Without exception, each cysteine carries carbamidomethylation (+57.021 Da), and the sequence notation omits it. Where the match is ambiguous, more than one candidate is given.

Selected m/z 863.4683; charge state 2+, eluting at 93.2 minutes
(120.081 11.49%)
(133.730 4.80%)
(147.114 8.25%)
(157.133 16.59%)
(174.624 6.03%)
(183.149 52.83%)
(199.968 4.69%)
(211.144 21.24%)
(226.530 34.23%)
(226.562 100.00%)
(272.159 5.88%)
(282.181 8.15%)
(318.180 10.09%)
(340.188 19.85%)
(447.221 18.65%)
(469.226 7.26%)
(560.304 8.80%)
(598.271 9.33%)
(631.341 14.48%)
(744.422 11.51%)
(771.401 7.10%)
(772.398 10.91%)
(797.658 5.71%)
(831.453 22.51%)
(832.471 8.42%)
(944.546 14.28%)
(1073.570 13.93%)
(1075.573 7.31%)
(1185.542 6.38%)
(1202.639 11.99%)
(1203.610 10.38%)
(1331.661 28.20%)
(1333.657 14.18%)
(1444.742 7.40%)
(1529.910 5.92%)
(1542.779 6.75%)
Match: ALPIEEELSLAIENGK
Probability: 99%
Modifications: none
Formula: C76H128N18O27
Precursor mass error: +1.4 ppm
Matched intensity: 44%
Bonds covered: 13 of 15
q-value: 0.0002
From protein: Elongation factor 2 (FOMPIDRAFT_1023239, S8E972)
Precursor neutral mass: 1724.922 Da
Order not shown by the fragments: A1-L2, N14-G15
Assignments:
| m/z | ion |
|---|---|
| 147.114 | y(1) |
| 318.180 | y(3) |
| 447.221 | y(4) |
| 560.304 | y(5) |
| 631.341 | y(6) |
| 744.422 | y(7) |
| 831.453 | y(8) |
| 944.546 | y(9) |
| 1073.570 | y(10) |
| 1202.639 | y(11) |
| 1331.661 | y(12) |
| 1444.742 | y(13) |
| 771.401 | y(14)^2 |
| 282.181 | b(3) |
| 157.133 | a(2) |
| 272.159 | int. SLA |
| 340.188 | int. PIE |
| 469.226 | int. PIEE |
| 598.271 | int. PIEEE |

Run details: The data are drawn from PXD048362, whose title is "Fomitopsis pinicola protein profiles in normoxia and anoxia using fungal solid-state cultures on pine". The biological source of the sample is Fomitopsis pinicola. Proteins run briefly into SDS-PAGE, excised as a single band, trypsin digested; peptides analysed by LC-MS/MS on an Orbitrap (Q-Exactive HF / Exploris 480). Protease for the digest: trypsin. Instrument of acquisition: Orbitrap Exploris 480.